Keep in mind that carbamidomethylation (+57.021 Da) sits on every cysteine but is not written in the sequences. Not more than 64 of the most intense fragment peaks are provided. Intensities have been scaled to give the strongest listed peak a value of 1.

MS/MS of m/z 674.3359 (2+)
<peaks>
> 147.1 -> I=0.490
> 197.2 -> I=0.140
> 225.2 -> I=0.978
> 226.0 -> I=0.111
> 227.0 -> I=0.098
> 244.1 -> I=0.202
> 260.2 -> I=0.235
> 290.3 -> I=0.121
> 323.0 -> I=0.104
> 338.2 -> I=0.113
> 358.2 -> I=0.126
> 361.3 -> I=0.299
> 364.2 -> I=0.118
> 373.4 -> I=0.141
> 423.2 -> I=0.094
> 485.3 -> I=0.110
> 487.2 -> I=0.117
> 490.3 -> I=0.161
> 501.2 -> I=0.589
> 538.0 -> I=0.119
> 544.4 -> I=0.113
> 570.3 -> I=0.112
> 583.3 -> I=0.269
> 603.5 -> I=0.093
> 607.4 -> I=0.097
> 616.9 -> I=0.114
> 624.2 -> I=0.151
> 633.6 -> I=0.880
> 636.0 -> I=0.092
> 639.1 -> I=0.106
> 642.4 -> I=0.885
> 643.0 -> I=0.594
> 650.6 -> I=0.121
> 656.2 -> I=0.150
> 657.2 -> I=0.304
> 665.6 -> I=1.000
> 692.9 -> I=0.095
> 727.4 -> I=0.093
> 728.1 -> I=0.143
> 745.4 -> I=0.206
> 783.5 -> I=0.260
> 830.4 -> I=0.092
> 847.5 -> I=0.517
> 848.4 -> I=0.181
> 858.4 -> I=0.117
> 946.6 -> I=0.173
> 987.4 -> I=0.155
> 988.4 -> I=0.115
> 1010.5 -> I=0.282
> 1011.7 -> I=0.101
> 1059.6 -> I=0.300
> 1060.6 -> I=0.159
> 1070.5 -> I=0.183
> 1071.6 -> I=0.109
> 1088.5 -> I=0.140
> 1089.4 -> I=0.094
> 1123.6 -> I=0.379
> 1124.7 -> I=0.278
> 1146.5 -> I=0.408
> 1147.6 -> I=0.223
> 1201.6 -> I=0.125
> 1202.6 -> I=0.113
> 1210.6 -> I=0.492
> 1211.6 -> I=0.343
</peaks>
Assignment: HSLM[+31.9898]PM[+15.9949]LETLK [fair, 75%]; else HSLM[+31.9898]P[+15.9949]MLETLK [speculative, 15%]
The doubt is over which residue is modified.
Observed mass: 1346.657 Da
Fragment ions (best match): y1+ (147.1), y2+ (260.2), y3+ (361.3), y4+ (490.3), y5+ (603.5), y7+ (847.5), y8+ (1010.5), y9+ (1123.6), y10+ (1210.6), b2+ (225.2), b3+ (338.2), b4+ (501.2), b6+ (745.4), b7+ (858.4), b8+ (987.4), b9+ (1088.5), b10+ (1201.6), b6-H2O+ (727.4), b9-H2O+ (1070.5), a2+ (197.2), a5+ (570.3), a7+ or y7-NH3+ (830.4), prec-H2O++ (665.6), y7+ iso1 (848.4), b8+ iso1 (988.4), y8+ iso1 (1011.7), b9-H2O+ iso1 (1071.6), b9+ iso1 (1089.4), y9+ iso1 (1124.7), b10+ iso1 (1202.6), y10+ iso1 (1211.6)

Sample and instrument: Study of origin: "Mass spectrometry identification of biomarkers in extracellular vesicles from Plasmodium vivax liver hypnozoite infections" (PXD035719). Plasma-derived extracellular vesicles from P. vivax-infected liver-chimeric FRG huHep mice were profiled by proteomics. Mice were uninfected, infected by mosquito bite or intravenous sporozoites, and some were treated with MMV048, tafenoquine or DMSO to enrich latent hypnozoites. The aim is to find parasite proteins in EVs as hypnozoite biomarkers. Sample conditions: material: plasma extracellular vesicles. Peptides were generated by digestion with trypsin. Acquired on Orbitrap Fusion Lumos with HCD. Fragment tolerance: 0.5 m/z.